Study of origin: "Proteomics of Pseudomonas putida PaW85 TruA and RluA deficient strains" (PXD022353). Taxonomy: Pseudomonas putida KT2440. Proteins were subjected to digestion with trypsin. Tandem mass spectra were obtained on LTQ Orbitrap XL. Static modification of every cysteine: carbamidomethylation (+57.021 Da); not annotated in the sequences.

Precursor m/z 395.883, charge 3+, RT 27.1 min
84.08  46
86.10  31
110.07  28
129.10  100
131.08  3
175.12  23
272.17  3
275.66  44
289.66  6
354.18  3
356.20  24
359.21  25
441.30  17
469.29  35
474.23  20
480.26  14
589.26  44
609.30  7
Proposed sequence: RQALKDDSPR
How sure: 99%
Modified residues: none
Molecular formula: C48H84N18O17
Calculated monoisotopic mass: 1184.6262 Da
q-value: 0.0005
Source protein: HTH-type transcriptional regulator BetI (betI, A0A140FWS5)
Stretches of unproven order: R1-A3
Ion assignments:
* 84.08 = immonium K-NH3
* 86.10 = immonium L/I
* 175.12 = y1
* 272.17 = y2
* 356.20 = b3
* 359.21 = y3
* 469.29 = b4
* 474.23 = y4
* 589.26 = y5